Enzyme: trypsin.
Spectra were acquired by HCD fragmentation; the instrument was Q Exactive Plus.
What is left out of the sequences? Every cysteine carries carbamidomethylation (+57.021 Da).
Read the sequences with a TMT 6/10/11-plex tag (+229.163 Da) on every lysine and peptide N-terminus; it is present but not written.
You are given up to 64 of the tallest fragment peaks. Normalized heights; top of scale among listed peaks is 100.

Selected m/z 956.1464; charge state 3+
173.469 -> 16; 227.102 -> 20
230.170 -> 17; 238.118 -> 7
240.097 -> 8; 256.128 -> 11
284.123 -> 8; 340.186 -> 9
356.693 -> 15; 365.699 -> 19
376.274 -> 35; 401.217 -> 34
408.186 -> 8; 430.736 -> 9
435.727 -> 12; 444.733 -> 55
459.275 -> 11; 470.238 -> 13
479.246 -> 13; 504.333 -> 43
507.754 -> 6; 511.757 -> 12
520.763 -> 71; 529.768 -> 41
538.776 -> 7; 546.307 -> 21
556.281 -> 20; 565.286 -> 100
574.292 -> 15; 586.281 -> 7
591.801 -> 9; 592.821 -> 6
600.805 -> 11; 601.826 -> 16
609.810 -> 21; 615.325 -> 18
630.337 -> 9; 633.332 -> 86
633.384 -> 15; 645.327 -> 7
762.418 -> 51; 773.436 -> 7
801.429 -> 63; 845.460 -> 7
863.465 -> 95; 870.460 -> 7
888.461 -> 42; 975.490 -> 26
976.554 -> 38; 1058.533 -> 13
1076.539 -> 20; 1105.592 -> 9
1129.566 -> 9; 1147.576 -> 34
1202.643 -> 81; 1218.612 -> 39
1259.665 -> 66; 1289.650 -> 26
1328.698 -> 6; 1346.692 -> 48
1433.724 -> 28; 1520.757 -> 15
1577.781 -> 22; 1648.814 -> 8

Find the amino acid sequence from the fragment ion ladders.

For precursor m/z 956.1464 and charge 3+: neutral mass 2865.417 Da.

y ladder, starting at 19.018 for water plus a proton, read from the C-terminus:
y1 376.274: +357.256 = K(+229.16)
y2 504.333: +128.059 = Q
y4 762.418: +258.085 = maybe E + E
y5 863.465: +101.047 = T
y6 976.554: +113.089 = L/I
y7 1105.592: +129.038 = E
y8 1202.643: +97.051 = P
y9 1259.665: +57.022 = G
y ion 1577.781: +318.116 = a gap that this step does not resolve
y ion 1648.814: +71.033 = A
Delta (MH+ - last y): 1217.61 = a gap that this step does not resolve

The b ladder begins at 1.007 (a proton) and is read from the N-terminus:
b ion 459.275: +458.268 = perhaps Q + T, after taking off the terminal +229.16 (order unknown)
b ion 546.307: +87.032 = S
b ion 801.429: +255.122 = a gap that this step does not resolve
b ion 888.461: +87.032 = S
b ion 975.490: +87.029 = S
b ion 1076.539: +101.049 = T
b ion 1147.576: +71.037 = A
b ion 1218.612: +71.036 = A
b ion 1289.650: +71.038 = A

Putting the steps together: [gap 458.268]S[gap 255.122]SSTAAA[gap 318.116]GPELT[gap 258.085]QK. This is not a full sequence. Each L may be isoleucine.

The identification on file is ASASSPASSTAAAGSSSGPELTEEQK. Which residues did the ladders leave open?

(tmt)-ASA weighs 458.269, for the gap of 458.268.
SPA weighs 255.122, for the gap of 255.122.
GSSS weighs 318.118, for the gap of 318.116.
EE weighs 258.085, for the gap of 258.085.
Total: 2865.425 Da calculated, 2865.417 Da from the precursor.

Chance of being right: 0.99
Assignments: 227.102 is internal-PE, 230.170 is cleaved tag, 238.118 is internal-SPA-H2O, 256.128 is internal-SPA, 284.123 is internal-GPE, 340.186 is internal-PEL, 376.274 is y1, 459.275 is b3, 504.333 is y2, 546.307 is b4, 592.821 is y8-H2O^2, 601.826 is y8^2, 615.325 is b5-H2O, 630.337 is y9^2, 762.418 is y4, 773.436 is a7, 801.429 is b7, 845.460 is y5-H2O, 863.465 is y5, 888.461 is b8, 975.490 is b9, 976.554 is y6, 1058.533 is b10-H2O, 1076.539 is b10, 1105.592 is y7, 1129.566 is b11-H2O, 1147.576 is b11, 1202.643 is y8, 1218.612 is b12, 1259.665 is y9, 1289.650 is b13, 1328.698 is y10-H2O, 1433.724 is precursor^2, 1577.781 is y13, 1648.814 is y14